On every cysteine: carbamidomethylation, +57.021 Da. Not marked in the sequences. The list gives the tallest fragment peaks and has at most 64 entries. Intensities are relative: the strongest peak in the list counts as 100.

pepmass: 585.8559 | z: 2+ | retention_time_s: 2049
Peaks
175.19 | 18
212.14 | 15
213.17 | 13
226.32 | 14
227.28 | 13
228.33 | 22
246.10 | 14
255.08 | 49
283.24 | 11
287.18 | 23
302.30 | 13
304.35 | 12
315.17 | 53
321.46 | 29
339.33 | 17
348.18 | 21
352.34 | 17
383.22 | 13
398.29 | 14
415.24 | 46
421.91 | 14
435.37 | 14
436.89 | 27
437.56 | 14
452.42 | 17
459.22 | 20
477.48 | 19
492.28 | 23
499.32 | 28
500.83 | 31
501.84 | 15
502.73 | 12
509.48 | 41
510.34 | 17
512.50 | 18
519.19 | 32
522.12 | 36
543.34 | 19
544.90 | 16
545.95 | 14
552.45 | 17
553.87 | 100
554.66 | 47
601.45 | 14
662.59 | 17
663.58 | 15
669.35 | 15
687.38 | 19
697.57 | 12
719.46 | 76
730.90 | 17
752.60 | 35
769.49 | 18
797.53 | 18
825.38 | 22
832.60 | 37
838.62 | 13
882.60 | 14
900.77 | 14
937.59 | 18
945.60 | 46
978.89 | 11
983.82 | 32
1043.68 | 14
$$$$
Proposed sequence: KPIIGVLM(+15.99)QR (99%)
Modifications: oxidation on M8; Precursor error: +1.5 ppm; Cleavages seen: 6 of 9; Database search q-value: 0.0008; Residues the ladder does not order: V6-Q9
Labelled peaks: 719.46 (y6), 945.60 (y8), 509.48 (b5), 832.60 (y7), 522.12 (y9^2), 175.19 (y1), 510.34 (b5 isotope), 662.59 (y5), 339.33 (b3), 452.42 (b4), 226.32 (b2), 435.37 (b4-17)

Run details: The analysed material came from Sus scrofa domesticus. SDS protein extraction, SDS-PAGE (4-20%) cut into 20 bands, in-gel digestion, C18 zip-tip cleanup; nanoLC (PepMap C18 50 cm, 90 min gradient) on LTQ Orbitrap Velos, positive DDA top-20 CID. Sample conditions: strain: Pietrain; material: epididymal spermatozoa; health: mature fertile; fraction: gel band 20; extract: SDS extraction, SDS-PAGE in-gel tryptic digest. Digestion enzyme: trypsin. Recorded with CID fragmentation (instrument: LTQ Orbitrap Velos). Expect fragment mass errors of up to 0.5 m/z.